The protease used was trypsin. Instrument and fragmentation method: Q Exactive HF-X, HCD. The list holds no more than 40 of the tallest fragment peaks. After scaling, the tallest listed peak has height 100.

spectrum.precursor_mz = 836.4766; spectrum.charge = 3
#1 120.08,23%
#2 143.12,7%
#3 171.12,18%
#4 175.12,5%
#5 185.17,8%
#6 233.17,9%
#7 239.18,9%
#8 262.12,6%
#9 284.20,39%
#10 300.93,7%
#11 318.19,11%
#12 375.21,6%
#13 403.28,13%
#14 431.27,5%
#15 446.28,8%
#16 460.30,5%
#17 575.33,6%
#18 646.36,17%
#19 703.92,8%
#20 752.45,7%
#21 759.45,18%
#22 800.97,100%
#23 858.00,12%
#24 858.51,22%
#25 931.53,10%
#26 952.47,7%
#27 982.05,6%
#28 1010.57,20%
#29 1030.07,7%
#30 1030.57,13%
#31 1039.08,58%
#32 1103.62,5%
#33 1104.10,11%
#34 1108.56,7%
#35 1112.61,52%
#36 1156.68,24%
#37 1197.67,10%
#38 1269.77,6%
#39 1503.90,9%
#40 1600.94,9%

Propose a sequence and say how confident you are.
IGIFGGTFNPPHIGQLVLAETIGR - almost certain

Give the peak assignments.
120.08 Imm-F
143.12 a2
171.12 b2
175.12 y1
262.12 int. FN
284.20 b3
318.19 int. GIF
375.21 int. GIFG
403.28 a4
431.27 b4
446.28 y4
575.33 y5
646.36 b7
703.92 y13++
752.45 y14++
759.45 y7
800.97 y15++
858.00 y16++
858.51 y8
931.53 b18++
982.05 y18++
1010.57 y19++
1030.07 y20-H2O++
1030.57 y20-NH3++
1039.08 y20++
1103.62 y21-H2O++
1104.10 y21-NH3++
1112.61 y21++
1156.68 y11
1197.67 y23++
1269.77 y12
1503.90 y14
1600.94 y15

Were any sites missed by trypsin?
Zero.

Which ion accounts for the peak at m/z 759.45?
The identity of the m/z 759.45 peak is y7: the last 7 residues (LAETIGR), charge 1+.

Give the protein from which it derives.
Probable nicotinate-nucleotide adenylyltransferase (nadD, A0A9Q3XUG8, Leuconostoc gasicomitatum), residues 24 to 47.

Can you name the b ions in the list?
b2, b3, b4, b7 and b18.